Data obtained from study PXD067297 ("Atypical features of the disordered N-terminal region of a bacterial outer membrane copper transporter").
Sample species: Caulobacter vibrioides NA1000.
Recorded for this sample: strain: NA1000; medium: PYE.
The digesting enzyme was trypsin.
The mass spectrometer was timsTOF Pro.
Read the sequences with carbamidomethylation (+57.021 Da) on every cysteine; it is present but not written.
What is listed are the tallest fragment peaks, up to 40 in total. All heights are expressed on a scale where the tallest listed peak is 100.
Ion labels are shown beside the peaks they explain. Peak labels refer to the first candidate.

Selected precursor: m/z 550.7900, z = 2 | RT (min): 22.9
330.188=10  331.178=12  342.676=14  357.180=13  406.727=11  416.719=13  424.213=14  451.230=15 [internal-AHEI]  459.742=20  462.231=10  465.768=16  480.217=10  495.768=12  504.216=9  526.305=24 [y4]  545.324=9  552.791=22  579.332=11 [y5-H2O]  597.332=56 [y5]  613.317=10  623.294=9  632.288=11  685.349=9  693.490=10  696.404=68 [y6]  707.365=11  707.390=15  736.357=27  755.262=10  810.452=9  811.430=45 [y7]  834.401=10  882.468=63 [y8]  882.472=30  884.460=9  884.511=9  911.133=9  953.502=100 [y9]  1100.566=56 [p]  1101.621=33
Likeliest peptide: FAADVAHEIK
Match probability: 99%
Molecular formula: C50H77N13O15
Calculated monoisotopic mass: 1099.5662 Da
Precursor error: -0.7 ppm
Intensity explained: 51%
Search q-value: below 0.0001
Protein: histidine kinase (chvG, A0A0H3C4S8)
Precursor neutral mass: 1099.565 Da
Order not fixed by the main ion series: H7-K10